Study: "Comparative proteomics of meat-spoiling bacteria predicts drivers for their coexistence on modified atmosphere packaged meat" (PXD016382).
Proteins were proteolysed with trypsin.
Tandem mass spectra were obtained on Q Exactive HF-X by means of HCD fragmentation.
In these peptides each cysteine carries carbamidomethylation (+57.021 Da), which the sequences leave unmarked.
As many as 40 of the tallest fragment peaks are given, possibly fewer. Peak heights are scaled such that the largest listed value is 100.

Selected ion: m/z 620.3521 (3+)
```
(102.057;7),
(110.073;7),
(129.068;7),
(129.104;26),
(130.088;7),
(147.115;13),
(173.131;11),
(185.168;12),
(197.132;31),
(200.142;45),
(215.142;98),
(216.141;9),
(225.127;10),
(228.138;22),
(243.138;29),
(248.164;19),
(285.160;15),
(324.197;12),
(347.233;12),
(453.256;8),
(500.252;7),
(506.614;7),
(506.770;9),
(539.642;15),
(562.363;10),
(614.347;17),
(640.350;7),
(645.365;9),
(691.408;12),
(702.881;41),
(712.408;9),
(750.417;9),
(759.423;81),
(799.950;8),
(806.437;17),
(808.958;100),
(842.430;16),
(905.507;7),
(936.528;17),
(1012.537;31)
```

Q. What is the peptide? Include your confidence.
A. EIVIDRLDVDESKVTK [0.99]

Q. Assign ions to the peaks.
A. 102.057 a1 | 129.104 y1-H2O | 130.088 y1-NH3 | 147.115 y1 | 215.142 a2 | 225.127 b2-H2O | 243.138 b2 | 248.164 y2 | 324.197 b3-H2O | 347.233 y3 | 453.256 y8^2 | 500.252 internal-DRLD | 506.614 y13^3 | 539.642 y14^3 | 562.363 y5 | 614.347 p-H2O^3 | 645.365 y11^2 | 691.408 y6 | 702.881 y12^2 | 750.417 y13-H2O^2 | 759.423 y13^2 | 799.950 y14-H2O^2 | 806.437 y7 | 808.958 y14^2 | 905.507 y8 | 936.528 b8-H2O
Apparently also in the isolation window: NIGIMAHIDAGK, 2+, precursor 620.34. Ions: 228.138 b2 | 285.160 b3 | 640.350 y6 | 842.430 y8 | 1012.537 y10